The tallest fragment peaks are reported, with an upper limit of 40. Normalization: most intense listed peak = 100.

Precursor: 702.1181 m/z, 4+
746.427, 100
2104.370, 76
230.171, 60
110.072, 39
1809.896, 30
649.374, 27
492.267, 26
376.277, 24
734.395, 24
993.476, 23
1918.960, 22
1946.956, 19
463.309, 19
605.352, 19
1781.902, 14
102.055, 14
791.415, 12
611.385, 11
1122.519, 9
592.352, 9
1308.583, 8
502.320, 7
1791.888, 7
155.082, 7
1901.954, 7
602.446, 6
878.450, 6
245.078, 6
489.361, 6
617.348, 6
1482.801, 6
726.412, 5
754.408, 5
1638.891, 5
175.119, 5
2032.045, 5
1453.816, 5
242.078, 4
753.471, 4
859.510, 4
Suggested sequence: (+229.16)-FDIEGSDEADGSK(+229.16)HLPGESK(+229.16)
Chance of being right: 0.99
Modified residues: a TMT 6/10/11-plex tag on the N-terminus, a TMT 6/10/11-plex tag on K13 and a TMT 6/10/11-plex tag on K20; Calculated monoisotopic mass: 2804.4437 Da; Precursor mass error: -0.1 ppm; Share of listed intensity explained: 78%; Protein: Retinoblastoma-associated protein (RB1, P06400); Protein positions: 877-896; Residues the ladder does not order: F1-D2, A9-D10, G11-K13
Explained peaks:
Imm-E	102.055
Imm-H	110.072
internal-PG	155.082
cleaved tag	230.171
internal-DE	245.078
y1	376.277
y2	463.309
b2	492.267
internal-GSK(+229.16)	502.320
y3	592.352
b3	605.352
internal-DGSK(+229.16)	617.348
y4	649.374
b4	734.395
y5	746.427
b5	791.415
y6	859.510
b6	878.450
b7	993.476
b8	1122.519
b10	1308.583
a13	1781.902
b13-H2O	1791.888
b13	1809.896
a14	1918.960
b14	1946.956

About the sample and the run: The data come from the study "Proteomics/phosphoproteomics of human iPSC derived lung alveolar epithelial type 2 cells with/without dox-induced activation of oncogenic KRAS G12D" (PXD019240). Sample organism: Homo sapiens. Sample conditions: strain: iPSC line with NKX2-1 GFP and SFTPC tdTomato reporters; material: iPSC-derived alveolar epithelial type 2 cells; genotype: doxycycline-inducible KRAS G12D in AAVS1; extract: whole proteome; tmt mix: doxycycline vs vehicle. Peptides were generated by digestion with trypsin. Measured on Q Exactive HF-X. Multiply charged fragments may be listed at their singly charged m/z, since the data were charge-deconvoluted.